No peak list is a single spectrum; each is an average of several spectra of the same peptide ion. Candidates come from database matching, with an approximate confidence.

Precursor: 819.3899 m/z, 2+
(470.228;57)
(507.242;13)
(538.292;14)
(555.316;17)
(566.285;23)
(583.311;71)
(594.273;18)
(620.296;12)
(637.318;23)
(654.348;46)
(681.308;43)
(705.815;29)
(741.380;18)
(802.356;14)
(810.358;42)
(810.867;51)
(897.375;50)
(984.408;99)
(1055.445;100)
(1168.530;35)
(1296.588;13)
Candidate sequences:
* NLNQLASSESSSSGTR (0.99)
PTMs: none
Formula: C63H108N22O29
Bond coverage: 10 of 15
Order taken from the database: N1-L2, S12-R16
Assignments:
470.228,b4
507.242,y5
555.316,a5
566.285,b5-17
583.311,b5
594.273,y6
637.318,b6-17
654.348,b6
681.308,y7
705.815,y14(2+)
741.380,b7
810.358,y8
810.867,prec-17(2+)
897.375,y9
984.408,y10
1055.445,y11
1168.530,y12
1296.588,y13

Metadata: Biological source: Zea mays. The fragmentation method was CID.